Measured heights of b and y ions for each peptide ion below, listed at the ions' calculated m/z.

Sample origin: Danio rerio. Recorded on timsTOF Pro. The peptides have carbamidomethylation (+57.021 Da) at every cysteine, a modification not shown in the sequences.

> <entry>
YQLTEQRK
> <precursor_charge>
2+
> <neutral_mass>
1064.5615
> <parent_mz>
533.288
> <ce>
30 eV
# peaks
m/z: 292.129 Int.: 61 = b2
m/z: 303.214 Int.: 24 = y2
m/z: 405.213 Int.: 22 = b3
m/z: 431.272 Int.: 22 = y3
m/z: 506.261 Int.: 13 = b4
m/z: 560.315 Int.: 84 = y4
m/z: 635.304 Int.: 2 = b5
m/z: 661.363 Int.: 30 = y5
m/z: 774.447 Int.: 100 = y6
m/z: 902.505 Int.: 11 = y7
m/z: 919.463 Int.: 2 = b7

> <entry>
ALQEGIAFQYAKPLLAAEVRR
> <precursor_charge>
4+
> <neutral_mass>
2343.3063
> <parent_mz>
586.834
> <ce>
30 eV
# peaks
m/z: 215.648 Int.: 12 = y3++
m/z: 313.187 Int.: 62 = b3
m/z: 331.220 Int.: 24 = y2
m/z: 351.206 Int.: 21 = y6++
m/z: 407.748 Int.: 23 = y7++
m/z: 430.288 Int.: 17 = y3
m/z: 442.230 Int.: 4 = b4
m/z: 464.290 Int.: 11 = y8++
m/z: 499.251 Int.: 22 = b5
m/z: 512.817 Int.: 100 = y9++
m/z: 559.331 Int.: 11 = y4
m/z: 576.864 Int.: 12 = y10++
m/z: 612.335 Int.: 24 = b6
m/z: 612.383 Int.: 10 = y11++
m/z: 630.368 Int.: 9 = y5
m/z: 693.914 Int.: 95 = y12++
m/z: 701.405 Int.: 46 = y6
m/z: 757.944 Int.: 22 = y13++
m/z: 814.489 Int.: 4 = y7
m/z: 831.478 Int.: 26 = y14++
m/z: 857.980 Int.: 4 = b16++
m/z: 866.996 Int.: 38 = y15++
m/z: 923.539 Int.: 4 = y16++
m/z: 927.573 Int.: 5 = y8
m/z: 952.049 Int.: 48 = y17++
m/z: 1007.554 Int.: 16 = b19++
m/z: 1016.571 Int.: 5 = y18++
m/z: 1024.626 Int.: 16 = y9
m/z: 1152.721 Int.: 4 = y10

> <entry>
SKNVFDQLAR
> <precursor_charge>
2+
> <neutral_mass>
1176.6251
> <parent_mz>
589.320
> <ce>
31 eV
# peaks
m/z: 216.134 Int.: 31 = b2
m/z: 330.177 Int.: 38 = b3
m/z: 359.240 Int.: 23 = y3
m/z: 429.246 Int.: 32 = b4
m/z: 487.299 Int.: 68 = y4
m/z: 576.314 Int.: 21 = b5
m/z: 602.326 Int.: 100 = y5
m/z: 691.341 Int.: 4 = b6
m/z: 749.394 Int.: 58 = y6
m/z: 848.462 Int.: 37 = y7
m/z: 932.484 Int.: 4 = b8
m/z: 962.505 Int.: 36 = y8
m/z: 1090.600 Int.: 17 = y9

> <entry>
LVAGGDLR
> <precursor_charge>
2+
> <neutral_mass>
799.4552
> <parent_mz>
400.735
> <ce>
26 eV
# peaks
m/z: 288.203 Int.: 100 = y2
m/z: 341.218 Int.: 17 = b4
m/z: 403.230 Int.: 14 = y3
m/z: 460.251 Int.: 21 = y4
m/z: 513.267 Int.: 12 = b6
m/z: 517.273 Int.: 45 = y5
m/z: 588.310 Int.: 99 = y6
m/z: 687.378 Int.: 33 = y7

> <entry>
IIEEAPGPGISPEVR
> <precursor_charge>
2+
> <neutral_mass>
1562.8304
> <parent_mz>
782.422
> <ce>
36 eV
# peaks
m/z: 227.175 Int.: 32 = b2
m/z: 356.218 Int.: 88 = b3
m/z: 485.261 Int.: 54 = b4
m/z: 500.283 Int.: 61 = y4
m/z: 556.298 Int.: 50 = b5
m/z: 587.315 Int.: 78 = y5
m/z: 653.350 Int.: 38 = b6
m/z: 700.399 Int.: 65 = y6
m/z: 710.372 Int.: 57 = b7
m/z: 757.420 Int.: 32 = y7
m/z: 854.473 Int.: 12 = y8
m/z: 911.495 Int.: 14 = y9
m/z: 1008.547 Int.: 53 = y10
m/z: 1079.584 Int.: 100 = y11
m/z: 1337.670 Int.: 45 = y13

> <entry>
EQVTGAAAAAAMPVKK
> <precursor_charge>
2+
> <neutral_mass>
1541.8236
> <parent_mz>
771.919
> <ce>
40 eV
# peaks
m/z: 258.108 Int.: 26 = b2
m/z: 275.208 Int.: 43 = y2
m/z: 357.177 Int.: 53 = b3
m/z: 374.276 Int.: 8 = y3
m/z: 458.225 Int.: 49 = b4
m/z: 471.329 Int.: 100 = y4
m/z: 515.246 Int.: 11 = b5
m/z: 586.283 Int.: 30 = b6
m/z: 602.369 Int.: 38 = y5
m/z: 657.320 Int.: 44 = b7
m/z: 673.407 Int.: 28 = y6
m/z: 728.357 Int.: 22 = b8
m/z: 744.444 Int.: 25 = y7
m/z: 799.394 Int.: 6 = b9
m/z: 815.481 Int.: 38 = y8
m/z: 870.432 Int.: 17 = b10
m/z: 886.518 Int.: 42 = y9
m/z: 941.469 Int.: 23 = b11
m/z: 957.555 Int.: 68 = y10
m/z: 1028.592 Int.: 33 = y11
m/z: 1085.614 Int.: 49 = y12
m/z: 1186.661 Int.: 16 = y13
m/z: 1285.730 Int.: 13 = y14

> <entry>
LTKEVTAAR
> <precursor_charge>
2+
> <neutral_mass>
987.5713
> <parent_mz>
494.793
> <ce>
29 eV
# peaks
m/z: 418.241 Int.: 51 = y4
m/z: 472.277 Int.: 86 = b4
m/z: 517.309 Int.: 100 = y5
m/z: 646.352 Int.: 59 = y6
m/z: 774.447 Int.: 32 = y7

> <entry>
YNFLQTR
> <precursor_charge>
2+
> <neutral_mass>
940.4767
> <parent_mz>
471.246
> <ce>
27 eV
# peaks
m/z: 276.167 Int.: 43 = y2
m/z: 278.114 Int.: 100 = b2
m/z: 404.225 Int.: 64 = y3
m/z: 425.182 Int.: 35 = b3
m/z: 517.309 Int.: 84 = y4
m/z: 664.378 Int.: 60 = y5
m/z: 666.325 Int.: 48 = b5
m/z: 778.421 Int.: 53 = y6